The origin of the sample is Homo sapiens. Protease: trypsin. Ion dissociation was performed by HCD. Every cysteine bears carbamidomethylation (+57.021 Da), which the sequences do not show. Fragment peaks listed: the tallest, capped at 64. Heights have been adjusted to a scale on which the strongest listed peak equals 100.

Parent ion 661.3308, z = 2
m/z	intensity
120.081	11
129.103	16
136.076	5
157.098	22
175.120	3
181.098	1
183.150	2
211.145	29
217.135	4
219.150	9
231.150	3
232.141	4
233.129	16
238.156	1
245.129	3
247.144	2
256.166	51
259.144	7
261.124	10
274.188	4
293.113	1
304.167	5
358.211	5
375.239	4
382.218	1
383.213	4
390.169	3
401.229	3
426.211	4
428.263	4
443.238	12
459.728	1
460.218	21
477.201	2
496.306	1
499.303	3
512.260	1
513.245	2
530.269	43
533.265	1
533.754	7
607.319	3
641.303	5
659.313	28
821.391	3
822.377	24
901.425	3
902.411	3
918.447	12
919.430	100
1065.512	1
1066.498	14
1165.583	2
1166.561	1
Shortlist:
1) GVVFPYQ[Deamidated]SPNGR | 99%
Mods: deamidation on Q7
Molecular formula: C60H88N16O18
Mass error: +0.6 ppm
Share of listed intensity explained: 81%
From protein: Hyaluronan and proteoglycan link protein 3 (HAPLN3, Q96S86)
Protein's organism: Homo sapiens
Precursor neutral mass: 1320.647 Da
Order not shown by the fragments: G1-V2, P9-N10
Matched peaks: 175.12 [y1] | 232.14 [y2] | 443.24 [y4] | 530.27 [y5] | 659.31 [y6] | 822.38 [y7] | 919.43 [y8] | 460.22 [y8(2+)] | 1066.50 [y9] | 533.75 [y9(2+)] | 157.10 [b2] | 256.17 [b3] | 426.21 [y4-NH3] | 512.26 [y5-H2O] | 513.25 [y5-NH3] | 641.30 [y6-H2O] | 901.43 [y8-H2O] | 902.41 [y8-NH3] | 238.16 [b3-H2O] | 129.10 [a2] | 217.14 [FP-CO internal] | 219.15 [VF-CO internal] | 233.13 [PY-CO internal] | 245.13 [FP internal] | 247.14 [VF internal] | 261.12 [PY internal] | 293.11 [YQ[Deamidated] internal] | 390.17 [PYQ[Deamidated] internal] | 477.20 [PYQ[Deamidated]S internal] | 120.08 [immonium F] | 136.08 [immonium Y]